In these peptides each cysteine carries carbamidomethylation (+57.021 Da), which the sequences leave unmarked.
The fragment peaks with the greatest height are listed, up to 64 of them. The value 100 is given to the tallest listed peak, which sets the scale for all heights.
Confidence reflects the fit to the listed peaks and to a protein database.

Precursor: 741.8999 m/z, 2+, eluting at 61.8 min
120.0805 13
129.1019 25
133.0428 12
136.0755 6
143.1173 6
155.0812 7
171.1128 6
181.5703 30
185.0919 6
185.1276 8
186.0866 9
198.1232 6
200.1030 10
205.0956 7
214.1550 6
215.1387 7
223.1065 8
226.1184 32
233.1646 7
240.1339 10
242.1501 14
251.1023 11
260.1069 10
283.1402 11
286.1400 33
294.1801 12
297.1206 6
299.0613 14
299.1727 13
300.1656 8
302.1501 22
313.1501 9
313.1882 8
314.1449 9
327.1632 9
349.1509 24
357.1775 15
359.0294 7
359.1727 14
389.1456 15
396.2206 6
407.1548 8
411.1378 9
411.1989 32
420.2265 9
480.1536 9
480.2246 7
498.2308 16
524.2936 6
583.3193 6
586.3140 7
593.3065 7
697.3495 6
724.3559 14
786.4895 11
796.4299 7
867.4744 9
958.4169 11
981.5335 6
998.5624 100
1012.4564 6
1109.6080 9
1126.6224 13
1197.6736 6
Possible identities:
1) ADVAQPDQSRIVAL (confidence 0.90)
Formula: C63H107N19O22
Theoretical neutral mass: 1481.7838 Da
Precursor error: +1.0 ppm
Explained intensity: 25%
Backbone bonds with an ion: 4 of 13
Species: Homo sapiens
Precursor neutral mass: 1481.785 Da
Annotated peaks:
ion	m/z
y9	998.5624
b3	286.1400
b4	357.1775
internal VAQ	299.1727
y10	1126.6224
y7	786.4895
y2-18	185.1276
y9-17	981.5335

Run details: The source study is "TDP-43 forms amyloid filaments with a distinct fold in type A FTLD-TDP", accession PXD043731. The specimen is from Homo sapiens. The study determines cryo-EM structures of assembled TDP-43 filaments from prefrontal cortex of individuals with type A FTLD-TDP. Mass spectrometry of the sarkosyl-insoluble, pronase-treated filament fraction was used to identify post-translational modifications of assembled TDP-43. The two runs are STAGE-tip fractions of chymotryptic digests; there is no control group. The proteins underwent chymotrypsin digestion. Instrument used: Orbitrap Eclipse. Fragmentation used: HCD.